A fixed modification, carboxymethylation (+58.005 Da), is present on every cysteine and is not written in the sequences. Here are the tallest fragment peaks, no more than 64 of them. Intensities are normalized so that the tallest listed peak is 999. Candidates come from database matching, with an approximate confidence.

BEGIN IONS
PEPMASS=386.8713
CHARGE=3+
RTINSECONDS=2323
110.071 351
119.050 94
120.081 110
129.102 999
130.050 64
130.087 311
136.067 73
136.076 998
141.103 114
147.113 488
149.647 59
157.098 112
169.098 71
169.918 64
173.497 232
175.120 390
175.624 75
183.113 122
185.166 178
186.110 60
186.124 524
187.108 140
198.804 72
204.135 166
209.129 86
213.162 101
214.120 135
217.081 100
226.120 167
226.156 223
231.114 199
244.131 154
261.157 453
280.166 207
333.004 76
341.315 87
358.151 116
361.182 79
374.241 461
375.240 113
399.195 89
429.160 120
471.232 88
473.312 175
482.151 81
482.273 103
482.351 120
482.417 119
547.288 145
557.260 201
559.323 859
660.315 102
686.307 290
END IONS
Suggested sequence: KPSEDEVLNK 0.99
Elemental formula: C49H83N13O19
Calculated monoisotopic mass: 1157.5928 Da
Matched intensity: 37%
Backbone bonds with an ion: 7 of 9
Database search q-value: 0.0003
Source protein: EH domain-binding protein 1 (EHBP1, Q8NDI1)
Position in protein: 1056-1065
Taxon: Homo sapiens
Stretches of unproven order: K1-P2, E4-D5
Assigned peaks: 147.113: y_1 +K, 261.157: y_2 +N, 374.241: y_3 +L, 473.312: y_4 +V, 226.156: b_2 +KP, 157.098: b_3(2+) +S, 557.260: b_5 +ED, 686.307: b_6 +E, 129.102: y_1-H2O, 130.087: y_1-NH3, 244.131: y_2-NH3, 209.129: b_2-NH3, 429.160: int(PSED)

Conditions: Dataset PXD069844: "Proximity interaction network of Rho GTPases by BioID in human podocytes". organism=Homo sapiens. The enzyme used for digestion was trypsin. Measured on Orbitrap Fusion.